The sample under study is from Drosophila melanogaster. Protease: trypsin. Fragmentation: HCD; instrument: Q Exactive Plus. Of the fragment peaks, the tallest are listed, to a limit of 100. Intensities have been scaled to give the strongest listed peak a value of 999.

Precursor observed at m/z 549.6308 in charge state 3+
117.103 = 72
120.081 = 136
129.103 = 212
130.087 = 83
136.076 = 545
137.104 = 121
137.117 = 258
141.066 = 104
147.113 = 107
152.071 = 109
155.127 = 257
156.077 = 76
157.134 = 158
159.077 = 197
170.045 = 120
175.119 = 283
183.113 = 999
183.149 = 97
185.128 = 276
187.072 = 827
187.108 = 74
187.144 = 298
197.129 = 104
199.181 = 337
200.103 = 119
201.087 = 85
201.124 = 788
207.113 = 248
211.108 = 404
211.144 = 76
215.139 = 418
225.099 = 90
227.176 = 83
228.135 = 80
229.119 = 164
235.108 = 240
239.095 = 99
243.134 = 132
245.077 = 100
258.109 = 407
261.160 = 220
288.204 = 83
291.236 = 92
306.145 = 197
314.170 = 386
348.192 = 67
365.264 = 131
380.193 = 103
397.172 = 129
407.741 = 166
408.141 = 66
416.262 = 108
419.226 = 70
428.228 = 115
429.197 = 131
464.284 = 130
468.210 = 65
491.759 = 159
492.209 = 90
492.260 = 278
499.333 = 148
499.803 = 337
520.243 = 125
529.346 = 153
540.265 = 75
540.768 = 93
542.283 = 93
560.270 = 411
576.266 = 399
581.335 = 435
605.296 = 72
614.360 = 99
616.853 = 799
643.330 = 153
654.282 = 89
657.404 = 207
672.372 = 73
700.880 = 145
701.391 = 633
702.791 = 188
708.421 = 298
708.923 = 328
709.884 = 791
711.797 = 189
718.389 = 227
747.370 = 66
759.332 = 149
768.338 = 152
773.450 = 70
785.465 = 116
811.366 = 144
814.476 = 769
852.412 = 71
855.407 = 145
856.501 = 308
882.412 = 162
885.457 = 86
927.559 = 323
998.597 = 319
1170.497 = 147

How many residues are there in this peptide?
The peptide has 15 residues.

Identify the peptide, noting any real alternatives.
- EVGEAYAILSDAHK(+8.01)K(+8.01), confident

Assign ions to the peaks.
- 136.076: immonium Y
- 137.117: y1-H2O
- 155.127: y1
- 201.124: a2
- 211.108: b2-H2O
- 229.119: b2
- 258.109: internal GEA
- 291.236: y2
- 306.145: internal AYA
- 348.192: internal YAI
- 397.172: b4-H2O
- 407.741: y7++
- 419.226: internal AYAI
- 464.284: y8++
- 468.210: b5-H2O
- 499.333: y4
- 499.803: y9++
- 581.335: y10++
- 614.360: y5
- 616.853: y11++
- 672.372: y12-H2O++
- 700.880: y13-H2O++
- 701.391: y6
- 709.884: y13++
- 814.476: y7
- 927.559: y8
- 998.597: y9